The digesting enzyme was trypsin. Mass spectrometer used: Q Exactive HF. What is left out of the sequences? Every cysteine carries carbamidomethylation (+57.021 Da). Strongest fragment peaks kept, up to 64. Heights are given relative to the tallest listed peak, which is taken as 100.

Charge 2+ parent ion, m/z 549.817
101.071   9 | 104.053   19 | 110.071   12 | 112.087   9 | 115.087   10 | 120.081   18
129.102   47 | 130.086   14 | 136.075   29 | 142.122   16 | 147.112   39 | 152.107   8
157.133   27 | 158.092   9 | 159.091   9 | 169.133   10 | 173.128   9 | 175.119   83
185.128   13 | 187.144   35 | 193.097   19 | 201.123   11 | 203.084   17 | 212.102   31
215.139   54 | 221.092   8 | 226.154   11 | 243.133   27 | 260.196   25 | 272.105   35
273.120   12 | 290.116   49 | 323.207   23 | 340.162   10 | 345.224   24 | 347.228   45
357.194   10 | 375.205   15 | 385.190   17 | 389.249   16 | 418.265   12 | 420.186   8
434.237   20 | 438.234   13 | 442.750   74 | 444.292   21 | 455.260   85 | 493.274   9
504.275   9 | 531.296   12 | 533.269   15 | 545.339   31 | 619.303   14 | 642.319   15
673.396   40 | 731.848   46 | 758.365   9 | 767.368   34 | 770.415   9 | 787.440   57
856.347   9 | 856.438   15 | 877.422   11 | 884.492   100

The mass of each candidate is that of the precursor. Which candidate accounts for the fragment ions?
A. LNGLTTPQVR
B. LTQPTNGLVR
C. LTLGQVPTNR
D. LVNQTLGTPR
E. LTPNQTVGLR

E, i.e. LTPNQTVGLR.

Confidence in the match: very strong
Interpreted peaks: 175.119 is y1; 345.224 is y3; 444.292 is y4; 545.339 is y5; 673.396 is y6; 787.440 is y7; 884.492 is y8; 442.750 is y8++; 493.274 is y9++; 215.139 is b2; 158.092 is y1-NH3; 770.415 is y7-NH3; 434.237 is y8-NH3++; 187.144 is a2; 340.162 is internal-PNQ; 101.071 is imm(Q); 112.087 is imm(R-NH3)